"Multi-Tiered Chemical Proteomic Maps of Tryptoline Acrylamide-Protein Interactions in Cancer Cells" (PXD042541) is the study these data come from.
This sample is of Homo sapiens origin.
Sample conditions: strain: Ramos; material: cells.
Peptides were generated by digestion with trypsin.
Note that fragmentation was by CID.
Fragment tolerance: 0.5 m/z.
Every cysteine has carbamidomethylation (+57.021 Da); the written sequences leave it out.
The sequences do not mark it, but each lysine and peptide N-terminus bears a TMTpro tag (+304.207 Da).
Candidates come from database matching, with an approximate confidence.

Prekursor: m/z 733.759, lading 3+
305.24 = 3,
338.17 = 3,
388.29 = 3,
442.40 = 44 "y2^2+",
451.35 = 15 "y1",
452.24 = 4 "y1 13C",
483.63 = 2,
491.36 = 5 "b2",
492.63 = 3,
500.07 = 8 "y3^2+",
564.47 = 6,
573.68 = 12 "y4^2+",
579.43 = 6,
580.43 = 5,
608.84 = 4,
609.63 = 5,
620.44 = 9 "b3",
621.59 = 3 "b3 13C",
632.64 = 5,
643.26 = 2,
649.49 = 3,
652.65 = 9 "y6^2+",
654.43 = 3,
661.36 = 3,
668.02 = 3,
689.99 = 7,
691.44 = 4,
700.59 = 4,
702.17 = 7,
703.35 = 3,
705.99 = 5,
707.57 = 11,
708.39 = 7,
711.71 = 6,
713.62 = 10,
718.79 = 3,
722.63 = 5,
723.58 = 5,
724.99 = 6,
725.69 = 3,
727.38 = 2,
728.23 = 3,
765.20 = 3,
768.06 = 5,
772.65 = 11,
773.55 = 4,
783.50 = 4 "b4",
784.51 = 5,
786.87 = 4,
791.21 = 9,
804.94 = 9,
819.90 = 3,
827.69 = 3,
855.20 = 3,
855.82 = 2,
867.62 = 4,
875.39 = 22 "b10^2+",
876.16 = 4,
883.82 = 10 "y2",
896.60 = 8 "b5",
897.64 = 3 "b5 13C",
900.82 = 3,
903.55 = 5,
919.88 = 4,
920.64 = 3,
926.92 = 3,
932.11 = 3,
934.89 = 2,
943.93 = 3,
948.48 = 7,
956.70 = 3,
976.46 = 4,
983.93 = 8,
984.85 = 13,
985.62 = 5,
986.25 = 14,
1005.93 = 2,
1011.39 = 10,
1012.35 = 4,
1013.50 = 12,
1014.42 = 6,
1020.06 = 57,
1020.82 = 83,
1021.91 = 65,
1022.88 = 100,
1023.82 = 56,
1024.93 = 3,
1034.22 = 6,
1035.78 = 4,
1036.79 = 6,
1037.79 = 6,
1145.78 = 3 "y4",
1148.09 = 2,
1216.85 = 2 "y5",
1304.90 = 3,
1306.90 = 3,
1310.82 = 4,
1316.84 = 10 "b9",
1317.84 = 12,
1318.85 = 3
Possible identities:
#1 GEEYLSAFDKK (99%)
Modifications: only the fixed ones
Chemical formula: C82[13C]21H162N16[15N]6O29
Explained intensity: 19%
Cleavages seen: 9 of 10
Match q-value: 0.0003
Protein match: Protein PRRC2B (PRRC2B, Q5JSZ5)
Observed mass: 2198.255 Da
Order not shown by the fragments: G1-E2